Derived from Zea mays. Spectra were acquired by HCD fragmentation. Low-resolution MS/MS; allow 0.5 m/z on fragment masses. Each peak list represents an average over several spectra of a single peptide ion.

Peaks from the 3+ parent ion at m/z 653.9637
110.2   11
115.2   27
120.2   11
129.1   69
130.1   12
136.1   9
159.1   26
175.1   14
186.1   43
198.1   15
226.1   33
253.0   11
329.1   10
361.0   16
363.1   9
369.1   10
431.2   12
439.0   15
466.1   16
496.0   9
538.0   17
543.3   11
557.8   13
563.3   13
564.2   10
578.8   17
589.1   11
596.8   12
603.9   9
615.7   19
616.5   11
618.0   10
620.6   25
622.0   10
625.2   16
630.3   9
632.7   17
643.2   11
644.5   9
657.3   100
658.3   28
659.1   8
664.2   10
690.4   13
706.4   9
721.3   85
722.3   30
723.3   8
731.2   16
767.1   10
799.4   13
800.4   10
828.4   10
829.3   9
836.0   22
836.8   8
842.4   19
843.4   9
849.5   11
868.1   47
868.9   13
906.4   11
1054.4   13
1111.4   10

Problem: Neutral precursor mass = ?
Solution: 1958.869 Da, where the mass equals 3 times (m/z − 1.00728).

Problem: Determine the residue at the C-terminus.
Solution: The residue is arginine (R).

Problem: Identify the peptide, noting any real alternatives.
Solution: PQHDADFGWGKPQSM[Oxidation]SR
Match confidence: 99%

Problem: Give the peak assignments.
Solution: imm. H 110.2; imm. F 120.2; imm. W 159.1; y1 175.1; a2 198.1; b2 226.1; b3 363.1; b11²⁺ 620.6; b6 664.2; y12²⁺ 706.4; y6 721.3; y6 iso1 722.3; y14²⁺ 799.4; y7 849.5; y15²⁺ 868.1; y8 906.4; b9 1054.4; b10 1111.4

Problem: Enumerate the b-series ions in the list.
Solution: b2, b3, b6, b9, b10 and b11.

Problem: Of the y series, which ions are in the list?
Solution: y1, y6, y7, y8, y12, y14 and y15.

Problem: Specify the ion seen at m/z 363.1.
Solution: The ion at m/z 363.1 is b3, corresponding to the first 3 residues (PQH), charge 1+.